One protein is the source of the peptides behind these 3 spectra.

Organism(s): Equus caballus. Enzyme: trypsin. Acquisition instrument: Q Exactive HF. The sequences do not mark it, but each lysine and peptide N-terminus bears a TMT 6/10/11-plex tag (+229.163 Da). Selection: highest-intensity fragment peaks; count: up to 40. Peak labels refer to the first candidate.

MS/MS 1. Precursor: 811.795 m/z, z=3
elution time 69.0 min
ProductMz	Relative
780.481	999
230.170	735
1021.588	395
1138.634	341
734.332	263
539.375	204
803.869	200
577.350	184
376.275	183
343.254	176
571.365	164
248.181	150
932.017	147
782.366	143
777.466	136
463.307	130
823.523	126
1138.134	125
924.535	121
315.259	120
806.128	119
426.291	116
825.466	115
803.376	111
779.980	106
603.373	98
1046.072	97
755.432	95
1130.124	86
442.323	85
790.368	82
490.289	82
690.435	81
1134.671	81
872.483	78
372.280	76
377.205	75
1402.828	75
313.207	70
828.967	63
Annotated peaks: 230.170 is tag ion, 315.259 is a1, 343.254 is b1, 376.275 is y1, 442.323 is b2, 463.307 is y2, 571.365 is b3, 577.350 is y3, 690.435 is y4, 755.432 is b12^2+, 777.466 is y5, 806.128 is prec-17^3+, 823.523 is b5-17, 828.967 is b13^2+, 872.483 is b14^2+, 924.535 is y6, 932.017 is y15^2+, 1046.072 is y17^2+
Leading candidate: IVELRPGNVSSQFSLNSK, 99%

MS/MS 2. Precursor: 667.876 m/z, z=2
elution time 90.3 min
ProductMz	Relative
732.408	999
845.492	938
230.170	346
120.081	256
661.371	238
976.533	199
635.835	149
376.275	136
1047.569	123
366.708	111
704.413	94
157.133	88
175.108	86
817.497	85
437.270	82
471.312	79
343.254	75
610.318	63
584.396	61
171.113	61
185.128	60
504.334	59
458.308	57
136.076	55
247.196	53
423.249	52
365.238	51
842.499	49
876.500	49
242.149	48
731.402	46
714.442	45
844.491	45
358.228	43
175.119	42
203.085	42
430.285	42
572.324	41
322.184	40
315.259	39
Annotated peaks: 157.133 is internal-AL-28, 171.113 is internal-LG, 175.108 is y2, 185.128 is internal-AL, 203.085 is internal-MA, 230.170 is tag ion, 242.149 is internal-GAL, 315.259 is a1, 343.254 is b1, 430.285 is b2, 661.371 is b5, 704.413 is a6, 732.408 is b6, 817.497 is a7, 845.492 is b7, 976.533 is b8, 1047.569 is b9
Leading candidate: ISSSGALMALGV, 99%

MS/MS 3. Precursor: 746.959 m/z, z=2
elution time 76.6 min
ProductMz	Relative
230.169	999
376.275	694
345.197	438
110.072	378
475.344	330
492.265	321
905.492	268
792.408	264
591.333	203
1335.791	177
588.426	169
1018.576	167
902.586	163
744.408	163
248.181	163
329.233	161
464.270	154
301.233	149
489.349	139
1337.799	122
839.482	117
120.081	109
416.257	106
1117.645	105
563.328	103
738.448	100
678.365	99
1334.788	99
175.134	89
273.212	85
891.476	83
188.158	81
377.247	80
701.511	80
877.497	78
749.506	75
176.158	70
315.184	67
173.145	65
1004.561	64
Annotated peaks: 120.081 is immonium F, 230.169 is tag ion, 345.197 is b1, 376.275 is y1, 464.270 is a2, 475.344 is y2, 492.265 is b2, 588.426 is y3, 591.333 is b3, 678.365 is b4, 701.511 is y4, 738.448 is prec-17^2+, 792.408 is b5, 877.497 is a6, 902.586 is y6, 905.492 is b6, 1018.576 is b7, 1117.645 is b8
Leading candidate: DFVSNLIVK, 99%

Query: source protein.
Myosin light chain kinase 2, skeletal/cardiac muscle (MYLK2, A0A3Q2HGJ6).

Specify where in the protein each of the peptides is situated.
IVELRPGNVSSQFSLNSK (577-594), DFVSNLIVK (821-829), ISSSGALMALGV (891-902).

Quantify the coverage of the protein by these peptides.
Sequence coverage is 4% (39 of 902 residues).